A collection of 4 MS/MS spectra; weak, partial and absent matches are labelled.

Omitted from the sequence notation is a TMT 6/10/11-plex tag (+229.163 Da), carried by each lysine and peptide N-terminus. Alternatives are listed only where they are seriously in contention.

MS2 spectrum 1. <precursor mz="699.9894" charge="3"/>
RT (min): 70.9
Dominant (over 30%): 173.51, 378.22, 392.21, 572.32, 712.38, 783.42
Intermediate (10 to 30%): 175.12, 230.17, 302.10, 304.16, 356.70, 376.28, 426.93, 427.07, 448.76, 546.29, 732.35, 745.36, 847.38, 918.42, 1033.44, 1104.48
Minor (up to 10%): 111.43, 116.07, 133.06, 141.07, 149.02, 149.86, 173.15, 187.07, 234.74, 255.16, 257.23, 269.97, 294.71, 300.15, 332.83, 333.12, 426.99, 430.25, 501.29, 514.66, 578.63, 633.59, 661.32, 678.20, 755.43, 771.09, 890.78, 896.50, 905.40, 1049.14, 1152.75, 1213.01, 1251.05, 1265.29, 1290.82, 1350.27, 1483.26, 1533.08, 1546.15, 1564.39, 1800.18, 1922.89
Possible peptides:
- AEAAAS[Phospho]ALADADADLEER, 0.99
Precursor error: -0.1 ppm; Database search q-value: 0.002; Protein: Charged multivesicular body protein 2a (CHMP2A, O43633); Location: 198-215; Stretches of unproven order: A1-E2, A5-L8, L15-E16
Peak annotations: y1 +R = 175.12; y2 +E = 304.16; y4 +LE = 546.29; y5 +D = 661.32; y6 +A = 732.35; y7 +D = 847.38; y8 +A = 918.42; y9 +D = 1033.44; y10 +A = 1104.48; b2 +AE = 430.25; b3 +A = 501.29; b4 +A = 572.32; b6-H3PO4 = 712.38; b7-H3PO4 = 783.42; b8-H3PO4 = 896.50; int LAD = 300.15; int DAD = 302.10; whole tag = 230.17

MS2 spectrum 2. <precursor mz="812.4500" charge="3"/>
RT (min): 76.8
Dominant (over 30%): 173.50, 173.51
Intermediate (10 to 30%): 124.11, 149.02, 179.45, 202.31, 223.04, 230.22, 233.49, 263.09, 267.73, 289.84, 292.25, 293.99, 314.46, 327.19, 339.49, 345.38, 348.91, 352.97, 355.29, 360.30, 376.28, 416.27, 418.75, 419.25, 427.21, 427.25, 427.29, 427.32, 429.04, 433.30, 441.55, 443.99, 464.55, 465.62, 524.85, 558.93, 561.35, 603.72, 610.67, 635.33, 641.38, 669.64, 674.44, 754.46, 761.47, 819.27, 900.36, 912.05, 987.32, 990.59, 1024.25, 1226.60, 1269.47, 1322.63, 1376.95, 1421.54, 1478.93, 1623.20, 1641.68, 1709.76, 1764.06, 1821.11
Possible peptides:
- SVPAGLT[Phospho]LQSVSPQSLQGK, 0.70
- SVPAGLTLQSVS[Phospho]PQSLQGK, 0.15
- another sequence or form, 0.15
Protein: Pleckstrin homology domain-containing family A member 5 (PLEKHA5, Q9HAU0); Location: 596-614
Peak annotations, taking the likeliest candidate: y1 +K = 376.28; y2 +G = 433.30; y3 +Q = 561.35; y4 +L = 674.44; y5 +S = 761.47; b2 +SV = 416.27; b5 +PAG = 641.38; b6 +L = 754.46

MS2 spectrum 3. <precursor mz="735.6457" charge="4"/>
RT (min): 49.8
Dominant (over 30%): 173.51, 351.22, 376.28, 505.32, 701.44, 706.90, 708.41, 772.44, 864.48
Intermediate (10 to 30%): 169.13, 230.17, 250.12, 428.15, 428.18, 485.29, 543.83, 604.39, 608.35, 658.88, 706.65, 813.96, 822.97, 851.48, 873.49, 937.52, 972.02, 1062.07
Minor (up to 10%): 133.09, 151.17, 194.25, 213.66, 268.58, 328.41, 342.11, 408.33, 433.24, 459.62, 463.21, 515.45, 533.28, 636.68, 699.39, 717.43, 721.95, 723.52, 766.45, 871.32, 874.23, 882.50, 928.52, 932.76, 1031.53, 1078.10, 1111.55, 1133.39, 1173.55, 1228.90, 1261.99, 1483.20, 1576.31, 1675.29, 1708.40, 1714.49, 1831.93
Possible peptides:
- SSEPVKETVQTTQS[Phospho]PTPVEK, 0.90
- SSEPVKETVQTTQSPT[Phospho]PVEK, 0.05
Precursor error: +1.0 ppm; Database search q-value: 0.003; Protein: SR-related and CTD-associated factor 8 (SCAF8, Q9UPN6); Location: 604-623; Stretches of unproven order: S1-E3, P4-K6, S14-T16
Peak annotations, taking the likeliest candidate: y1 +K = 376.28; y2 +E = 505.32; y3 +V = 604.39; y4 +P = 701.44; y4++ = 351.22; b3 +SSE = 533.28; b6++ +PVK = 543.83; b7++ +E = 608.35; b8++ +T = 658.88; b9++ +V = 708.41; b10++ +Q = 772.44; b11++ +T = 822.97; b12++ +T = 873.49; b13++ +Q = 937.52; b11-H2O++ = 813.96; b12-H2O++ = 864.48; b13-H2O++ = 928.52; b14-H3PO4++ = 972.02; b16-NH3++ = 1111.55; whole tag = 230.17

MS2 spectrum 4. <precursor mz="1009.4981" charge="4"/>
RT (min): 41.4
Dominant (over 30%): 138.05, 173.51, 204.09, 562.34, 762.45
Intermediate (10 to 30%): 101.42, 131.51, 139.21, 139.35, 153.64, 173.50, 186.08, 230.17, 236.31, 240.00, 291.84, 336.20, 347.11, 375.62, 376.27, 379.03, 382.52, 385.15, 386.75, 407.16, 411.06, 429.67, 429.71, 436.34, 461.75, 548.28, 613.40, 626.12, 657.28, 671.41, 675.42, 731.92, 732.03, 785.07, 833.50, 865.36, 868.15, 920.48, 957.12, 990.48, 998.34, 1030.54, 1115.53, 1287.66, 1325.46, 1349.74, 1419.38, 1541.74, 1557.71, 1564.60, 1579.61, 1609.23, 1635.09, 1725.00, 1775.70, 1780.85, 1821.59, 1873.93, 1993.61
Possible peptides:
- SSQGGSLPSEEKGHPQEESEESNVSM[Oxidation]ASLGEK, 0.90
Precursor error: +0.0 ppm; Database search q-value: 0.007; Protein: Secretogranin-1 (CHGB, P05060); Location: 293-324; Stretches of unproven order: S1-S9, E10-H14, P15-E17, E18-N23, V24-M26, G30-E31
Peak annotations: y1 +K = 376.27; y3 +GE = 562.34; y4 +L = 675.42; y5 +S = 762.45; y6 +A = 833.50; b9 = 1030.54; b14++ = 920.48; b17+++ +PQE = 732.03; b23+++ = 957.12; whole tag = 230.17

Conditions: Taxonomy: Homo sapiens. Proteins were subjected to digestion with trypsin. Instrument: LTQ Orbitrap; fragmentation: HCD.